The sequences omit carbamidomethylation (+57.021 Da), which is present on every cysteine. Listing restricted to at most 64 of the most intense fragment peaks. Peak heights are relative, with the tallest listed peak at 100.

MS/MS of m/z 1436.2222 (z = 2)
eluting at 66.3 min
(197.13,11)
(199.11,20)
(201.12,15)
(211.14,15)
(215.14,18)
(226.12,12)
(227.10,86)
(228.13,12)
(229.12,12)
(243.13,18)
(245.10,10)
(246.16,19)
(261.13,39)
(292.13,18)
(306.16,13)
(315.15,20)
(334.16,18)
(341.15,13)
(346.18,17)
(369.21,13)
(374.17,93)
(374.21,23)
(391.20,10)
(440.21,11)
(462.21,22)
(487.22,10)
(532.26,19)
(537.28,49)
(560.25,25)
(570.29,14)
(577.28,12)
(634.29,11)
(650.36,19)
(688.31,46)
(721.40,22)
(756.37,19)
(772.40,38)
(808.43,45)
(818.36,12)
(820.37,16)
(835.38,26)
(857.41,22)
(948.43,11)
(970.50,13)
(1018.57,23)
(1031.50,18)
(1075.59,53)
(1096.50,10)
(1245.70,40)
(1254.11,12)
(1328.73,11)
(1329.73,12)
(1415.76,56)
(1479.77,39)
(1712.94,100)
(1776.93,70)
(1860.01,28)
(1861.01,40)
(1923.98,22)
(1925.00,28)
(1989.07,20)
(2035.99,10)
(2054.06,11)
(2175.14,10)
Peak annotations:
ion	m/z
b2-CH4SO+	197.13
internal GLG	228.13
y2+	246.16
b2+	261.13
internal FPT	346.18
internal PISA	369.21
internal PEF	374.17
y3+	374.21
internal FWQ	462.21
b4+	487.22
y4+	537.28
internal PEFW	560.25
b5-CH4SO+	570.29
b5+	634.29
y5+	650.36
internal PEFWQ	688.31
y6+	721.40
b6-CH4SO+	756.37
y7+	808.43
b6+	820.37
internal PEFWQF	835.38
b7+	948.43
y9+	1018.57
b8-CH4SO+	1031.50
y10+	1075.59
y12+	1245.70
y13-CH4SO+	1328.73
y13-CH4SO+ isotope	1329.73
y14-CH4SO+	1415.76
y14+	1479.77
y17-CH4SO+	1712.94
y17+	1776.93
y18-CH4SO+	1860.01
y18-CH4SO+ isotope	1861.01
Assignment: LM[Oxidation]PEFWQFPTVSM[Oxidation]GLGPISAIYQAR
Confidence in the match: very strong, 99%
Theoretical neutral mass: 2870.4135 Da | Precursor error: +5.7 ppm | Intensity explained: 66% | Backbone bonds with an ion: 16 of 24 | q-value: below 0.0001 | Protein: Pyruvate dehydrogenase E1 component (aceE, B6ELF6) | Residues: 181-205 | Organism: Aliivibrio salmonicida | Neutral mass: 2870.430 Da

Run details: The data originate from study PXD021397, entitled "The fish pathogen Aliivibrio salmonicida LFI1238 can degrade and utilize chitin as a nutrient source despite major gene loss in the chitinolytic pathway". Sample source (organism): Aliivibrio salmonicida LFI1238. Sample details: strain: LFI1238; medium: minimal medium with 1% beta-chitin as sole carbon source; time: mid-exponential phase. Digestion of the proteins employed trypsin. For these measurements the instrument was Q Exactive and fragmentation was done by HCD.